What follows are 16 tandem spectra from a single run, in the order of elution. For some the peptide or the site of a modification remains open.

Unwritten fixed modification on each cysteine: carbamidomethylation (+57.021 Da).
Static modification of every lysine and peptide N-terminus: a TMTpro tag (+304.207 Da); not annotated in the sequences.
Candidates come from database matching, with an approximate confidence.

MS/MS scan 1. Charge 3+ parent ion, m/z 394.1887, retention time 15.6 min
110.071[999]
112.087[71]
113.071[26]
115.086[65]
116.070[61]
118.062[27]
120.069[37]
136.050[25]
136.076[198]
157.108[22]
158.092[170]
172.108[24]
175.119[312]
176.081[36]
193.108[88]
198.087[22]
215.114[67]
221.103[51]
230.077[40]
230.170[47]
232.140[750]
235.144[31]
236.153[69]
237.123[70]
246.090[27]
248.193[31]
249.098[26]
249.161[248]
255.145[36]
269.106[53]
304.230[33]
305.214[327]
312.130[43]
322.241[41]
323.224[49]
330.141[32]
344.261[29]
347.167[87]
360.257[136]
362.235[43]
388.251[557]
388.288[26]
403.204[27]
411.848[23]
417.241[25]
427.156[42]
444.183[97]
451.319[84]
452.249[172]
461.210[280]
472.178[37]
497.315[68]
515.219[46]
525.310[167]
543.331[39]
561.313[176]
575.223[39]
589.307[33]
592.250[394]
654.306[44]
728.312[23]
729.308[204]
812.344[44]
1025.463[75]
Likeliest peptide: M[+15.9949]HMNDGR
Match probability: 99%
Theoretical neutral mass: 1179.5450 Da
Intensity explained: 62%
From protein: UDP-glucuronic acid decarboxylase 1 (Uxs1, Q91XL3)
Protein's organism: Mus musculus
Order not shown by the fragments: none
Peak assignments: 110.071 imm H, 232.140 y2, 592.250 y5, 305.214 whole tag, 175.119 y1, 461.210 y4, 729.308 y6, 561.313 a2, 452.249 b1, 158.092 y1-NH3, 525.310 b2-CH4SO, 444.183 y4-NH3, 347.167 y3, 112.087 imm R-NH3, 215.114 y2-NH3, 269.106 internal-HM, 230.077 internal-ND, 575.223 y5-NH3, 589.307 b2, 330.141 y3-NH3, 246.090 internal-MN, 157.108 y1-H2O, 198.087 y5^3

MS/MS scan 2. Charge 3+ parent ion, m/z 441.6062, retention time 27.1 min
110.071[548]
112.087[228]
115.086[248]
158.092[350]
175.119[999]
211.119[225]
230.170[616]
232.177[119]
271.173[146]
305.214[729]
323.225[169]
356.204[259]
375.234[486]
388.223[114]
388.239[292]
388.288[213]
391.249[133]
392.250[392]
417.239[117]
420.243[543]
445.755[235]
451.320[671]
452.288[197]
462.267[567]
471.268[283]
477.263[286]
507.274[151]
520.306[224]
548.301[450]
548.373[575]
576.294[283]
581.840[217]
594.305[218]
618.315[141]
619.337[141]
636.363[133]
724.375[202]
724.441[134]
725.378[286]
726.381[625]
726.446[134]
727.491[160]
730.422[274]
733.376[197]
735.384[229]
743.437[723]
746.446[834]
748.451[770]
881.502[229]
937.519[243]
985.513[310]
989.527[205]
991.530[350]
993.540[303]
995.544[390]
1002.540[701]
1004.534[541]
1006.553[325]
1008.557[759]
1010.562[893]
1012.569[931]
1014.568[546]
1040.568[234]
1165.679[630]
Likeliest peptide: DGAARPK
Match probability: 99%
Theoretical neutral mass: 1321.7963 Da
Intensity explained: 19%
From protein: 182 kDa tankyrase-1-binding protein (Tnks1bp1, P58871)
Protein's organism: Mus musculus
Order not shown by the fragments: none
Peak assignments: 305.214 whole tag, 451.320 y1, 548.373 y2, 420.243 b1, 548.301 b3, 392.250 a1, 477.263 b2, 112.087 imm R-NH3, 520.306 a3, 452.288 y6^2, 619.337 b4, 388.223 b5^2

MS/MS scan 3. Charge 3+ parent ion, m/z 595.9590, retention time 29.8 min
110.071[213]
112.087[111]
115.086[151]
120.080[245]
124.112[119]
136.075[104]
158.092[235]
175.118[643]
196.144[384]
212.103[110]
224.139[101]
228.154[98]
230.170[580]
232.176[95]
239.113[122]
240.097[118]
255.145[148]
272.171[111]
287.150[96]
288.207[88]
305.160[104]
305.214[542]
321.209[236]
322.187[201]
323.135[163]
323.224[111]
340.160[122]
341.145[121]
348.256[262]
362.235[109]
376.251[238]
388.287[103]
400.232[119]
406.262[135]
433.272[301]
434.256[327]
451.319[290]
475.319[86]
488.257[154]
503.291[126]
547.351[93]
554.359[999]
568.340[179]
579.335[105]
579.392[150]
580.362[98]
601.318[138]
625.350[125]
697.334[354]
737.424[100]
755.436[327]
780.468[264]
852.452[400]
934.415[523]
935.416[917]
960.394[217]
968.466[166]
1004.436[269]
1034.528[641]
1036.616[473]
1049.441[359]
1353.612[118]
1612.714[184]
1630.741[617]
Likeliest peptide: EFRDGCQTQQGR
Match probability: 90%
Theoretical neutral mass: 1784.8549 Da
Intensity explained: 24%
From protein: Collagen alpha-2(XI) chain (Col11a2, Q64739)
Protein's organism: Mus musculus
Order not shown by the fragments: F2-R3, G5-T8, Q9-G11
Peak assignments: 175.118 y1, 305.214 whole tag, 934.415 y8, 852.452 b4, 1049.441 y9, 434.256 b1, 120.080 imm F, 158.092 y1-NH3, 488.257 y4, 406.262 a1, 112.087 imm R-NH3, 737.424 b3

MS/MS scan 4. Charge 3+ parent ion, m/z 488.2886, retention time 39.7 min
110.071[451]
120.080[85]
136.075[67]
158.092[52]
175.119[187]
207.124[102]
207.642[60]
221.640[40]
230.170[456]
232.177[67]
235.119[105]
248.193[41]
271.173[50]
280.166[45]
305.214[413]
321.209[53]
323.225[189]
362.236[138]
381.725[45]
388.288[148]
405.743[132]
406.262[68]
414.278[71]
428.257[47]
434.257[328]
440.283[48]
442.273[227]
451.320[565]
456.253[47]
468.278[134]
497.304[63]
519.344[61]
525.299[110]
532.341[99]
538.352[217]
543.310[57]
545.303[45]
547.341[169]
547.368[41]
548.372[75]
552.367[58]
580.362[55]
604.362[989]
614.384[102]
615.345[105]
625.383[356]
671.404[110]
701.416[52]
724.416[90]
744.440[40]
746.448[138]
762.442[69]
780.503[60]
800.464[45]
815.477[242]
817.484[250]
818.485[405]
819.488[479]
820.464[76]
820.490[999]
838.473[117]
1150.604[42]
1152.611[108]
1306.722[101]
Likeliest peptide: ELGPHSSK
Match probability: 99%
Theoretical neutral mass: 1461.8437 Da
Intensity explained: 38%
From protein: Calpain-1 catalytic subunit (Capn1, O35350)
Protein's organism: Mus musculus
Order not shown by the fragments: none
Peak assignments: 604.362 b3, 451.320 y1, 110.071 imm H, 305.214 whole tag, 625.383 y3, 434.257 b1, 538.352 y2, 547.341 b2, 838.473 b5, 820.464 b5-H2O, 762.442 y4, 406.262 a1, 519.344 a2, 701.416 b4, 381.725 y4^2

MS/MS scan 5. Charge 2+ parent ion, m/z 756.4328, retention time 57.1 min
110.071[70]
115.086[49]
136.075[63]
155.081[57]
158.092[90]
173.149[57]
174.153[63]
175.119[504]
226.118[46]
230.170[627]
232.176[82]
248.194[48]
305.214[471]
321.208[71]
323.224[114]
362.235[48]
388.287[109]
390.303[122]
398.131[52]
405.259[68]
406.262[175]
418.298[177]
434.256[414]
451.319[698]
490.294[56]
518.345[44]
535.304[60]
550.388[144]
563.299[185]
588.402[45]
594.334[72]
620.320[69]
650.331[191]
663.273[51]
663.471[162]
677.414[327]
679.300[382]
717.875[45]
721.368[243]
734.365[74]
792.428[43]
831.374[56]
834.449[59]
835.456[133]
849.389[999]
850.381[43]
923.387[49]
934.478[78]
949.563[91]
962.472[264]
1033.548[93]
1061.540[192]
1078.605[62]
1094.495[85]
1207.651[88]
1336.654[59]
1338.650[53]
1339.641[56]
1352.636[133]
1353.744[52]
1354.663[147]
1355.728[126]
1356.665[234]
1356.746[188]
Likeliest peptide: EEGNDLVK
Match probability: 99%
Theoretical neutral mass: 1510.8488 Da
Intensity explained: 44%
From protein: Mitochondrial import receptor subunit TOM34 (Tomm34, Q9CYG7)
Protein's organism: Mus musculus
Order not shown by the fragments: none
Peak assignments: 849.389 b5, 451.319 y1, 305.214 whole tag, 434.256 b1, 962.472 b6, 1061.540 b7, 563.299 b2, 406.262 a1, 663.471 y3, 550.388 y2, 1033.548 a7, 949.563 y6, 934.478 a6, 734.365 b4, 620.320 b3, 1078.605 y7, 535.304 a2, 831.374 b5-H2O

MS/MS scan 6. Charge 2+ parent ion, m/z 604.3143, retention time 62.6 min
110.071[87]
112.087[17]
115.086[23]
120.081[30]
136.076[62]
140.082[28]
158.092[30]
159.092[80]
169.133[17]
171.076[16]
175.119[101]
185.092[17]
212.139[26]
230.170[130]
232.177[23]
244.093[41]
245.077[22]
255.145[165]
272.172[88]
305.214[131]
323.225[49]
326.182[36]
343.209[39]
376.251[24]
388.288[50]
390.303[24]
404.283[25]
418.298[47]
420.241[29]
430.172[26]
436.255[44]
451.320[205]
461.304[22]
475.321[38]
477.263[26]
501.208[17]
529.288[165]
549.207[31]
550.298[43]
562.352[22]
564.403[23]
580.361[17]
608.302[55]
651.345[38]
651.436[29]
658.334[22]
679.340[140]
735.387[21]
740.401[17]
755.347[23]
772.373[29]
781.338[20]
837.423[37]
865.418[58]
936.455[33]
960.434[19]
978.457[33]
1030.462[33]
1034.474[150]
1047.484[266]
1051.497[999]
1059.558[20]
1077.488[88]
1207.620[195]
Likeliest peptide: MNEWAPR
Match probability: 99%
Theoretical neutral mass: 1206.6140 Da
Intensity explained: 35%
From protein: PRKR-interacting protein 1 (Prkrip1, Q9CWV6)
Protein's organism: Mus musculus
Order not shown by the fragments: none
Peak assignments: 1207.620 precursor, 255.145 y2-NH3, 529.288 y4, 679.340 b3, 305.214 whole tag, 175.119 y1, 272.172 y2, 159.092 imm W, 865.418 b4, 436.255 b1, 550.298 b2, 343.209 y3, 651.345 a3, 837.423 a4, 326.182 y3-NH3, 936.455 b5, 158.092 y1-NH3, 772.373 y6, 430.172 internal-NEW, 755.347 y6-NH3, 658.334 y5, 501.208 internal-NEWA, 112.087 imm R-NH3

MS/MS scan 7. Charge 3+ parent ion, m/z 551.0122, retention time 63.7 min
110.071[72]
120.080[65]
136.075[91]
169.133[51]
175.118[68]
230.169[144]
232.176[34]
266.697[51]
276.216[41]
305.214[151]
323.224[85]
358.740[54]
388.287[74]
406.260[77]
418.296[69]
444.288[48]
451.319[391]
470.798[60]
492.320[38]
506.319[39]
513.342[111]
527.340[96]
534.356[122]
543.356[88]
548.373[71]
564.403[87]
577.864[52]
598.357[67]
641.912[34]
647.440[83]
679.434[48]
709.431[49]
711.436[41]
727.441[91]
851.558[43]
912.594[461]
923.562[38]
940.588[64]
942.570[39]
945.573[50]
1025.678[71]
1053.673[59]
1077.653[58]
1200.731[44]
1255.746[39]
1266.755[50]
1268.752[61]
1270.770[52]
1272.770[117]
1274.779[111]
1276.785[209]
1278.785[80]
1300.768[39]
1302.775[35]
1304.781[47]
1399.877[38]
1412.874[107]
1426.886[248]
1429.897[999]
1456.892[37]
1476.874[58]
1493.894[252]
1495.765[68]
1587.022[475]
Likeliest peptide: RVPSPVLM[+15.9949]K
Match probability: 90%
Theoretical neutral mass: 1650.0148 Da
Intensity explained: 28%
From protein: RRP12-like protein (Rrp12, Q6P5B0)
Protein's organism: Mus musculus
Order not shown by the fragments: R1-V6
Peak assignments: 912.594 a6, 451.319 y1, 305.214 whole tag, 534.356 y2-CH4SO, 527.340 b7^2, 727.441 b4-NH3, 543.356 b2-NH3, 647.440 y3-CH4SO, 1025.678 a7, 598.357 y2, 940.588 b6, 470.798 b6^2, 1053.673 b7, 711.436 y3, 923.562 b6-NH3

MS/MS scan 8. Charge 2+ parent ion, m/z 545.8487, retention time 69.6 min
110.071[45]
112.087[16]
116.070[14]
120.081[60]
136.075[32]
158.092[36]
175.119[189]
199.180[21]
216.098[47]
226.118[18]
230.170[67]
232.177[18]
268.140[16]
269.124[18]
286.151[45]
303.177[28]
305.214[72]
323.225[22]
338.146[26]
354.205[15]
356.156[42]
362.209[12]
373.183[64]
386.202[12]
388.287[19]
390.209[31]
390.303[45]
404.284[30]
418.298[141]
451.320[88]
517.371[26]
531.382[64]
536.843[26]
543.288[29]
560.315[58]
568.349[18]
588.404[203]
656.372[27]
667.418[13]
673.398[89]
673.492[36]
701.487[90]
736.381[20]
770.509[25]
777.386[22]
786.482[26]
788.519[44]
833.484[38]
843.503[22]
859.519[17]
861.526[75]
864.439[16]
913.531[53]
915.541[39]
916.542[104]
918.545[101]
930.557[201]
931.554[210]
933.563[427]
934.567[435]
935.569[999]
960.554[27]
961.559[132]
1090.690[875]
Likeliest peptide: LIGISQR
Match probability: 85%
Not ruled out: LLGLSQR, 15%
These differ only by I and L, which have the same mass.
Theoretical neutral mass: 1089.6831 Da
Intensity explained: 38%
Order not shown by the fragments: none
Peak assignments (best match): 1090.690 precursor, 588.404 b3, 175.119 y1, 418.298 b1, 701.487 b4, 673.398 y6, 305.214 whole tag, 373.183 y3-NH3, 531.382 b2, 560.315 y5, 286.151 y2-NH3, 390.303 a1, 788.519 b5, 158.092 y1-NH3, 673.492 a4, 390.209 y3, 543.288 y5-NH3, 303.177 y2, 656.372 y6-NH3, 536.843 precursor-H2O^2, 770.509 b5-H2O, 112.087 imm R-NH3, 386.202 internal-GISQ

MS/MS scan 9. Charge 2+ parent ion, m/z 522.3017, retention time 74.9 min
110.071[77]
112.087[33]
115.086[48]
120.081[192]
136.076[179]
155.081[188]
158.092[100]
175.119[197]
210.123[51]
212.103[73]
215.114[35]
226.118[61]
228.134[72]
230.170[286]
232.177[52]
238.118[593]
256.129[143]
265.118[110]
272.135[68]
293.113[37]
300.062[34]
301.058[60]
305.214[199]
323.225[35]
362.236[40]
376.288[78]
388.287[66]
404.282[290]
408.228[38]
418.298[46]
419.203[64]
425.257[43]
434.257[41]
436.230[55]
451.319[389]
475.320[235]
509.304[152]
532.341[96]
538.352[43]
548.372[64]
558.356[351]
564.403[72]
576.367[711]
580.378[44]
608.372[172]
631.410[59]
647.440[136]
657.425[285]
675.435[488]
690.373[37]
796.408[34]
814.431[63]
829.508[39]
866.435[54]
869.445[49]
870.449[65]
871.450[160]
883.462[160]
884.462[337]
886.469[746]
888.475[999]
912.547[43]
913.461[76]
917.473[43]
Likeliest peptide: GFVFGGR
Match probability: 90%
Theoretical neutral mass: 1042.5885 Da
Intensity explained: 14%
Order not shown by the fragments: F4-G6
Peak assignments: 305.214 whole tag, 175.119 y1, 120.081 imm F, 608.372 b3, 509.304 b2, 158.092 y1-NH3, 272.135 y3-NH3, 419.203 y4-NH3, 436.230 y4, 580.378 a3, 362.236 b1, 215.114 y2-NH3, 112.087 imm R-NH3

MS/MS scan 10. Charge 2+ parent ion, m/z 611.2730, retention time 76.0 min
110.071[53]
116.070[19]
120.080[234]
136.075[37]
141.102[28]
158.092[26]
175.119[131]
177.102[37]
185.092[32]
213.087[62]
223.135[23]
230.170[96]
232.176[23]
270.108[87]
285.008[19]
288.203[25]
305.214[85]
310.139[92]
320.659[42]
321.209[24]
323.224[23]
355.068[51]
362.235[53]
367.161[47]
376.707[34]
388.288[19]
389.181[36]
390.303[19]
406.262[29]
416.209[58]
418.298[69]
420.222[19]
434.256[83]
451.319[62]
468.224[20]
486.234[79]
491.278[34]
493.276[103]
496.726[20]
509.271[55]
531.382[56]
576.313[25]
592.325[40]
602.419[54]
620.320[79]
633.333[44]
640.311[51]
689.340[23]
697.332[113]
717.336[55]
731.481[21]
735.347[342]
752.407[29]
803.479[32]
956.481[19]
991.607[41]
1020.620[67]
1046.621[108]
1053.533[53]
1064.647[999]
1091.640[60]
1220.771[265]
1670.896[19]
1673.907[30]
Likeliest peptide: GMM[+15.9949]GFNNM
Match probability: 55%
Not ruled out: GM[+15.9949]MGFNNM, 35%
These differ only in where the modification sits.
Peak assignments (best match): 120.080 imm F, 697.332 b4, 493.276 b2, 305.214 whole tag, 362.235 b1, 640.311 b3, 633.333 b4-CH4SO, 576.313 b3-CH4SO

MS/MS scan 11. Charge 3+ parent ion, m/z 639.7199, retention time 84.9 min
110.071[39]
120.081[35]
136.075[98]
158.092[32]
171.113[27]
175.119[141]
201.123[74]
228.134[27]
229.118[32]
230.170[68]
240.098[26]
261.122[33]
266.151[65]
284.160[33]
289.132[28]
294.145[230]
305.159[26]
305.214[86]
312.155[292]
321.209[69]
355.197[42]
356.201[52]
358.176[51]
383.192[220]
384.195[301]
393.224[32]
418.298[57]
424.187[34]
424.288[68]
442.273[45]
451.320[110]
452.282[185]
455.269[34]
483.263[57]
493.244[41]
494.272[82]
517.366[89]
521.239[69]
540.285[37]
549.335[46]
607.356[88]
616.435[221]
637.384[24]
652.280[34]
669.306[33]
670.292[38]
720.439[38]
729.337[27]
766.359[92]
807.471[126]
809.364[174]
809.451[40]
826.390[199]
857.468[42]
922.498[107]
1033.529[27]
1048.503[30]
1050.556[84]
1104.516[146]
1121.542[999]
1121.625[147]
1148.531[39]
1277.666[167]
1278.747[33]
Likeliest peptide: IVVPPHLGYGEK
Match probability: 90%
Theoretical neutral mass: 1916.1381 Da
Intensity explained: 13%
From protein: Peptidyl-prolyl cis-trans isomerase FKBP9 (Fkbp9, Q9Z247)
Protein's organism: Mus musculus
Order not shown by the fragments: P4-L7, G8-Y9, G10-E11
Peak assignments: 616.435 b3, 451.320 y1, 136.075 imm Y, 517.366 b2, 305.214 whole tag, 418.298 b1, 857.468 y5, 110.071 imm H, 637.384 y3

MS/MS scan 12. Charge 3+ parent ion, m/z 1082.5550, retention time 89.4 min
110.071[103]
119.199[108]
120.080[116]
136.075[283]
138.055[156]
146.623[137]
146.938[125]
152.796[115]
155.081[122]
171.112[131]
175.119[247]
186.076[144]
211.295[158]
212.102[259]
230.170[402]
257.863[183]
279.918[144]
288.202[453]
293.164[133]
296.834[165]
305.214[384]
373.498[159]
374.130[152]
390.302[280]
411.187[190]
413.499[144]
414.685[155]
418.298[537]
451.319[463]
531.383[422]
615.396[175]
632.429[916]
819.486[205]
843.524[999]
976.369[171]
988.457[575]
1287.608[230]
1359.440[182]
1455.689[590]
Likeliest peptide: LLTPNPGYGTQVGTSPAPTTPTEEEDLR
Match probability: 90%
Theoretical neutral mass: 3244.6424 Da
Intensity explained: 59%
From protein: Mucolipin-1 (Mcoln1, Q99J21)
Protein's organism: Mus musculus
Order not shown by the fragments: P4-N5, P6-S15, P16-A17, P18-T20, P21-D26
Peak assignments: 843.524 b5, 632.429 b3, 1455.689 y13, 988.457 y8, 418.298 b1, 288.202 y2, 531.383 b2, 305.214 whole tag, 136.075 imm Y, 390.302 a1, 212.102 internal-PN, 175.119 y1, 1287.608 y11, 155.081 internal-PG

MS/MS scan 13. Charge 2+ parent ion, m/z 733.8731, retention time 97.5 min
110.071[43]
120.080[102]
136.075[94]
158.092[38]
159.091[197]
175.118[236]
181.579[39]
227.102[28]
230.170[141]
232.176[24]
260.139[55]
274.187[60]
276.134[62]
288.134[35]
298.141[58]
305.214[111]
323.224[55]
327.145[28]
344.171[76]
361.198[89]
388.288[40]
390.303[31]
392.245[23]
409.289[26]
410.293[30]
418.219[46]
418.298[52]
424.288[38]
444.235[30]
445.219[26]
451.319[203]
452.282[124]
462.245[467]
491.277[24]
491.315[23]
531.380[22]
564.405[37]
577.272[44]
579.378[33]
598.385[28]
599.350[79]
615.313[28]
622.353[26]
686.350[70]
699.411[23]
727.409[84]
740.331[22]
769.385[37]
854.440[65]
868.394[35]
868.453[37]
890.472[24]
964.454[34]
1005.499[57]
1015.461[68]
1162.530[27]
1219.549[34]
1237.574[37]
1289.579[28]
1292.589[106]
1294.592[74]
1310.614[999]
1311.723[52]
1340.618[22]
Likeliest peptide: FFQYDTWR
Match probability: 99%
Theoretical neutral mass: 1465.7315 Da
Intensity explained: 41%
From protein: Insulin-like growth factor 2 (Igf2, P09535)
Protein's organism: Mus musculus
Order not shown by the fragments: none
Peak assignments: 462.245 y3, 175.118 y1, 159.091 imm W, 452.282 b1, 305.214 whole tag, 120.080 imm F, 136.075 imm Y, 361.198 y2, 727.409 b3, 599.350 b2, 344.171 y2-NH3, 1015.461 y7, 1005.499 b5, 577.272 y4, 424.288 a1, 158.092 y1-NH3, 868.394 y6, 444.235 y3-H2O, 445.219 y3-NH3, 890.472 b4, 699.411 a3, 740.331 y5

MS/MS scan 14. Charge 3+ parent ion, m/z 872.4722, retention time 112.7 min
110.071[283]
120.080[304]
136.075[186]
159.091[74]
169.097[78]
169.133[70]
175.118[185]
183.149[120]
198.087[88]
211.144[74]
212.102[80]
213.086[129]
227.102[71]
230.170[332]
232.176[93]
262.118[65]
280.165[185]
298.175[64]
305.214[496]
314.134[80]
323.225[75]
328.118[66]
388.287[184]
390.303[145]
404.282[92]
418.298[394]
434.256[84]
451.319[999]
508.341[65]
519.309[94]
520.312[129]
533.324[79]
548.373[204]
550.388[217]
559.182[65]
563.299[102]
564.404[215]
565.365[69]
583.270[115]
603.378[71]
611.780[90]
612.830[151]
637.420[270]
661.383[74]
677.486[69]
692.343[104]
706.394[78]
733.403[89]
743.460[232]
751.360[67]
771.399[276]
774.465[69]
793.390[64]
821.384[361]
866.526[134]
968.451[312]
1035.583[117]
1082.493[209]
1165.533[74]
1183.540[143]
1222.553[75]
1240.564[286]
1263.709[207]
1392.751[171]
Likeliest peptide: EEEEFNTGPLSVLTQSVK
Match probability: 99%
Theoretical neutral mass: 2614.3987 Da
Intensity explained: 44%
From protein: Small nuclear ribonucleoprotein Sm D2 (Snrpd2, P62317)
Protein's organism: Mus musculus
Order not shown by the fragments: P9-L13, T14-Q15
Peak assignments: 451.319 y1, 305.214 whole tag, 821.384 b4, 968.451 b5, 120.080 imm F, 1240.564 b8, 637.420 y3, 550.388 y2, 1082.493 b6, 280.165 internal-PLS-H2O, 1183.540 b7, 866.526 y5, 692.343 b3, 563.299 b2, 434.256 b1, 1222.553 b8-H2O, 1165.533 b7-H2O, 793.390 a4, 298.175 internal-PLS

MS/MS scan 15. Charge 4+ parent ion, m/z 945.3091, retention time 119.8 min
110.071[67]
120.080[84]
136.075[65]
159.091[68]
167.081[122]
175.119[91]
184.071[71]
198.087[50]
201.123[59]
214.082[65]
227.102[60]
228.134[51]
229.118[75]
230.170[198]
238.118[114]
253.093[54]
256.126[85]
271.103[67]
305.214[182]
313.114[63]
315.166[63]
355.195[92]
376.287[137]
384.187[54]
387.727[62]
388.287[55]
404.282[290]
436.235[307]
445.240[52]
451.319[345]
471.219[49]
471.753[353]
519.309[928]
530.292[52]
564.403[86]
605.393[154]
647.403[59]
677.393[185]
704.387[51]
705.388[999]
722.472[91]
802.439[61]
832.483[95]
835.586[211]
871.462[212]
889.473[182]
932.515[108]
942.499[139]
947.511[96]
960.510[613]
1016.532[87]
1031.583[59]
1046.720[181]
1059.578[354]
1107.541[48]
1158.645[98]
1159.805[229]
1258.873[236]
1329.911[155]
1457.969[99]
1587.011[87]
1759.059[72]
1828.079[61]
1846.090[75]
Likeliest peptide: KVPILVAQEGDSLQQLNDSSVIISALK
Match probability: 85%
Theoretical neutral mass: 3777.2073 Da
Intensity explained: 24%
From protein: Prostaglandin E synthase 2 (Ptges2, Q8BWM0)
Protein's organism: Mus musculus
Order not shown by the fragments: K1-I4, G10-D11, L13-I23, S24-A25
Peak assignments: 1059.578 y17-NH3^2, 451.319 y1, 1258.873 b6, 1159.805 b5, 305.214 whole tag, 1046.720 b4, 1329.911 b7, 1457.969 b8, 722.472 y4, 1587.011 b9, 564.403 y2, 1846.090 b12, 1759.059 b11, 1828.079 b12-H2O, 471.219 internal-QLND
Further peaks fit a co-eluting peptide: LTQNADCVVVLDNTALNLIATDR (3+), giving 175.119 y1, 647.403 b3, 802.439 y7, 832.483 b5, 947.511 b6, 1107.541 b7

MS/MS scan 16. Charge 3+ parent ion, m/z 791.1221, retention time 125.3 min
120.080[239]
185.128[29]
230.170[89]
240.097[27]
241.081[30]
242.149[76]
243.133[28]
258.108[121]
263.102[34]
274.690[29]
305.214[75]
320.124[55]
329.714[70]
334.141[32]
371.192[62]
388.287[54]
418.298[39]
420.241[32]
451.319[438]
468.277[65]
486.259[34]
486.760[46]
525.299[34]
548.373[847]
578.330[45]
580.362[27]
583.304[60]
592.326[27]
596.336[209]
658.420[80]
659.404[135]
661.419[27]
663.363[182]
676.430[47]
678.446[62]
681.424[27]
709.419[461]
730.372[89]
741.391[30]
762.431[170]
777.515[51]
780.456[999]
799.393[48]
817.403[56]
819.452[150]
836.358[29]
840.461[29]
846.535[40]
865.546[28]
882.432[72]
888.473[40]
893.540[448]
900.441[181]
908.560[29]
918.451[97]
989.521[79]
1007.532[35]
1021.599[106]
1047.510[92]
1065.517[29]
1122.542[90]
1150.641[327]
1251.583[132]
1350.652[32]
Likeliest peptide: YGALALQEIFDGIQPK
Match probability: 99%
Theoretical neutral mass: 2370.3444 Da
Intensity explained: 68%
From protein: Exportin-2 (Cse1l, Q9ERK4)
Protein's organism: Mus musculus
Order not shown by the fragments: I9-D11, G12-I13
Peak assignments: 780.456 b5, 548.373 y2, 709.419 b4, 893.540 b6, 451.319 y1, 1150.641 b8, 120.080 imm F, 596.336 b3, 659.404 y3-NH3, 258.108 internal-QE, 1021.599 b7, 658.420 y3-H2O, 242.149 internal-LQ, 305.214 whole tag, 468.277 b1, 371.192 internal-LQE, 320.124 internal-FDG, 676.430 y3, 578.330 b3-H2O, 846.535 y5, 525.299 b2, 263.102 internal-FD, 274.690 y2^2, 185.128 internal-AL, 865.546 a6, 243.133 internal-EI, 681.424 a4, 240.097 internal-QE-H2O
Further peaks fit a co-eluting peptide: DYFSTFGEVLMVQVK (3+), giving 583.304 b2, 678.446 y3, 730.372 b3, 777.515 y4, 817.403 b4, 908.560 y5, 918.451 b5, 1065.517 b6, 1122.542 b7, 1251.583 b8, 1350.652 b9

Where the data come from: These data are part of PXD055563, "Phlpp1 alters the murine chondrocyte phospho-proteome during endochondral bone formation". The sample originates from Mus musculus. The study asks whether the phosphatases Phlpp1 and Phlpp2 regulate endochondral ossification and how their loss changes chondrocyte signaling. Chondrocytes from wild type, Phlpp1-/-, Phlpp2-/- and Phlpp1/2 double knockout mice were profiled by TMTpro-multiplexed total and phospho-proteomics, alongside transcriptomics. Conditions of this sample: material: chondrocytes; extract: total protein (unenriched); fraction: 04. Digestion of the proteins employed trypsin. Measured on Orbitrap Fusion Lumos.